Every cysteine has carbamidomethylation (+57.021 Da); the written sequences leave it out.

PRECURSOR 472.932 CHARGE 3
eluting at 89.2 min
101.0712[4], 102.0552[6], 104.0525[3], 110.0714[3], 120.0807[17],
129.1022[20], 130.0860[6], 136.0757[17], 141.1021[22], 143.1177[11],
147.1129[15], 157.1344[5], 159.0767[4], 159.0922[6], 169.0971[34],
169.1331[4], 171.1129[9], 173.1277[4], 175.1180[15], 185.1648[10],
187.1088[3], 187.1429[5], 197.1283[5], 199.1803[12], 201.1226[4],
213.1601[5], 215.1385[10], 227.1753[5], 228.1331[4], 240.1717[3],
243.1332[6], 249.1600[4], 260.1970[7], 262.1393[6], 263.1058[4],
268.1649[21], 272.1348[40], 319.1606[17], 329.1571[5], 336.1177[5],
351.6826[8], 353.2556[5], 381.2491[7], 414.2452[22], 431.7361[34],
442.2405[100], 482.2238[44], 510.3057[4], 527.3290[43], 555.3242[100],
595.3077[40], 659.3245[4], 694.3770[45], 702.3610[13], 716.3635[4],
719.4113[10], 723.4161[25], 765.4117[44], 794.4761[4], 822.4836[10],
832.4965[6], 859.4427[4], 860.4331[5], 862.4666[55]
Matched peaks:
ion	m/z
y1 +K	147.1129
y2 +D	262.1393
y3 +G	319.1606
y4 +Y	482.2238
y5 +I	595.3077
y6 +V	694.3770
y7 +A	765.4117
y8 +P	862.4666
y8^2	431.7361
b2 +RN[+0.9840]	272.1348
b3 +G	329.1571
b4 +L	442.2405
b5 +I	555.3242
b7 +PA	723.4161
b8 +V	822.4836
y1-H2O	129.1022
y1-NH3	130.0860
a4	414.2452
a5	527.3290
internal PA-CO	141.1021
internal GL-CO	143.1177
internal PA	169.0971
internal GL	171.1129
internal VI-CO	185.1648
internal LI-CO	199.1803
internal VI	213.1601
internal LI	227.1753
internal PAV	268.1649
internal YGD	336.1177
internal GLIP	381.2491
immonium Y	136.0757
Proposed sequence: RN[+0.9840]GLIPAVIYGDK
Assignment confidence: 99%
Lower-ranked matches: none
Cleavages seen: 11 of 12
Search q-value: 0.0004
Precursor neutral mass: 1415.774 Da
Stretches of unproven order: R1-N2

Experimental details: The proteins were cleaved with trypsin. For these measurements the instrument was Orbitrap Exploris 480 and fragmentation was done by HCD.